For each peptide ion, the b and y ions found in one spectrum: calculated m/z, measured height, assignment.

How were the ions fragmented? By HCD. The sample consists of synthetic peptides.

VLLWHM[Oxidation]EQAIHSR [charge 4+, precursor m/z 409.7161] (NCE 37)
175.12	280	y1
200.11	310	y3²⁺
213.16	130	b2
256.65	50	y4²⁺
262.15	400	y2
292.17	20	y5²⁺
356.20	20	y6²⁺
375.51	40	y9³⁺
399.21	999	y3
420.72	20	y7²⁺
437.54	10	y10³⁺
463.23	10	b7²⁺
494.24	20	y8²⁺
512.29	390	y4
562.77	140	y9²⁺
583.33	370	y5
711.39	180	y6
840.43	290	y7
925.46	50	b7
987.47	60	y8

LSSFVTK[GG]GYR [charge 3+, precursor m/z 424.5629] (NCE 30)
175.12	120	y1
201.12	200	b2
288.16	20	b3
319.17	30	y4²⁺
338.18	70	y2
369.70	200	y5²⁺
395.20	599	y3
419.23	120	y6²⁺
435.22	40	b4
492.77	60	y7²⁺
536.28	20	y8²⁺
637.34	370	y4
738.39	999	y5
837.46	589	y6
984.53	150	y7

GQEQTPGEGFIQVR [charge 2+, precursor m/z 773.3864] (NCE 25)
175.12	30	y1
186.09	100	b2
274.19	30	y2
315.13	70	b3
402.25	60	y3
443.19	40	b4
501.77	80	y9²⁺
515.33	40	y4
544.24	200	b5
552.30	40	y10²⁺
616.33	20	y11²⁺
662.40	20	y5
680.85	20	y12²⁺
719.42	110	y6
827.35	20	b8
848.46	20	y7
905.48	50	y8
1002.54	999	y9
1103.58	200	y10
1144.53	10	b11
1231.64	60	y11
1360.69	40	y12

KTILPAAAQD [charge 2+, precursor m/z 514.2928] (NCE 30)
134.04	170	y1
230.15	50	b2
262.10	370	y2
277.19	40	b5²⁺
312.71	70	b6²⁺
333.14	110	y3
343.23	110	b3
348.23	260	b7²⁺
383.74	160	b8²⁺
404.18	30	y4
456.32	519	b4
553.37	30	b5
572.27	509	y6
624.41	420	b6
685.35	50	y7
695.45	999	b7
766.48	629	b8
894.54	90	b9

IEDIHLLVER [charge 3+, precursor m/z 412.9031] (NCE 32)
175.12	300	y1
243.13	50	b2
304.16	90	y2
358.16	40	b3
383.73	729	y6²⁺
403.23	260	y3
440.27	140	y7²⁺
497.79	100	y8²⁺
516.31	749	y4
562.31	210	y9²⁺
608.30	80	b5
629.40	999	y5
721.39	20	b6
766.46	350	y6
879.54	40	y7

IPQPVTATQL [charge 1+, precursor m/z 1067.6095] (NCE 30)
211.14	190	b2
260.16	60	y2
339.20	420	b3
361.21	90	y3
436.26	80	b4
533.29	140	y5
535.32	649	b5
636.37	150	b6
707.41	400	b7
729.41	999	y7
808.46	180	b8
857.47	90	y8
936.51	300	b9
954.53	340	y9

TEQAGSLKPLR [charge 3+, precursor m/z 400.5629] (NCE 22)
175.12	10	y1
231.10	220	b2
359.16	20	b3
385.26	120	y3
385.75	80	y7²⁺
421.27	230	y8²⁺
485.30	999	y9²⁺
513.35	30	y4
549.82	310	y10²⁺
626.43	10	y5
770.49	30	y7
841.53	10	y8

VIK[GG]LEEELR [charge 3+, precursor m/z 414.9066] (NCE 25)
175.12	170	y1
213.16	270	b2
228.15	80	b3²⁺
284.69	20	b4²⁺
288.20	370	y2
349.22	30	b5²⁺
394.71	30	y6²⁺
417.25	380	y3
455.30	140	b3
478.26	120	b7²⁺
515.78	999	y7²⁺
534.80	50	b8²⁺
546.29	859	y4
568.38	70	b4
572.32	390	y8²⁺
675.33	629	y5
697.42	40	b5
788.41	360	y6
826.47	10	b6
1030.55	10	y7

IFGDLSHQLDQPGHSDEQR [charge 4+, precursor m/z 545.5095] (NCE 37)
175.12	270	y1
261.16	130	b2
303.18	559	y2
386.17	450	y6²⁺
414.68	100	y7²⁺
432.22	400	y3
433.21	290	b4
463.21	599	y8²⁺
506.27	20	b9²⁺
516.24	150	y13³⁺
545.25	120	y14³⁺
546.29	390	b5
547.25	240	y4
582.94	60	y15³⁺
583.27	50	b16³⁺
584.75	50	y10²⁺
621.29	70	y16³⁺
634.28	999	y5
640.29	160	y17³⁺
641.29	140	y11²⁺
689.32	80	y18³⁺
705.32	80	y12²⁺
771.34	320	y6
773.85	110	y13²⁺
817.37	90	y14²⁺
828.36	380	y7
873.91	10	y15²⁺
874.41	30	b16²⁺
898.44	40	b8
925.41	709	y8
931.42	20	y16²⁺
959.94	20	y17²⁺
1053.47	90	y9
1168.50	70	y10
1281.58	60	y11
1409.64	20	y12

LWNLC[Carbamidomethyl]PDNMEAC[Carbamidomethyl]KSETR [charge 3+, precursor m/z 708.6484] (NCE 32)
175.12	20	y1
276.17	120	y2
300.17	350	b2
414.21	310	b3
492.24	110	y4
527.30	60	b4
556.25	10	y9²⁺
613.27	90	y10²⁺
620.34	50	y5
670.78	60	y11²⁺
687.33	30	b5
719.31	999	y12²⁺
780.37	90	y6
799.32	659	y13²⁺
851.40	150	y7
855.87	150	y14²⁺
912.89	370	y15²⁺
980.45	120	y8
1005.93	10	y16²⁺
1111.49	50	y9
1225.53	70	y10
1340.56	30	y11
1437.61	200	y12

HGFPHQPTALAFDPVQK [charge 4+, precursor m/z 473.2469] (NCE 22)
147.11	50	y1
236.15	160	y4²⁺
275.17	40	y2
293.66	50	y5²⁺
352.67	50	b6²⁺
367.20	140	y6²⁺
374.24	30	y3
386.53	30	b11³⁺
402.72	40	y7²⁺
451.72	80	b8²⁺
459.26	10	y8²⁺
471.29	639	y4
487.24	699	b9²⁺
543.78	879	b10²⁺
576.27	10	b5
579.30	999	b11²⁺
586.32	340	y5
652.83	70	b12²⁺
704.33	80	b6
710.34	140	b13²⁺
733.39	280	y6
804.43	120	y7
973.46	20	b9

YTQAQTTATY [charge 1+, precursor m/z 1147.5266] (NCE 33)
265.12	469	b2
393.18	856	b3
464.21	999	b4
556.26	112	y5
592.27	255	b5
684.32	102	y6
693.32	143	b6
865.41	41	b8

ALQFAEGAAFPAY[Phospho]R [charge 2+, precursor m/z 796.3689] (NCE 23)
175.12	30	y1
185.13	50	b2
313.19	310	b3
460.26	70	b4
531.29	200	b5
586.24	999	y4
660.34	200	b6
704.31	60	y12²⁺
733.31	599	y5
788.39	360	b8
804.34	490	y6
859.43	290	b9
875.38	190	y7
932.40	679	y8
1006.50	170	b10
1061.45	320	y9
1132.48	290	y10
1279.55	310	y11

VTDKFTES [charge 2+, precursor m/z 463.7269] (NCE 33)
106.05	999	y1
201.12	679	b2
235.09	100	y2
316.15	70	b3
336.14	70	y3
444.25	80	b4
483.21	90	y4
591.31	210	b5
611.30	380	y5
692.36	180	b6
726.33	689	y6
821.40	80	b7
827.38	829	y7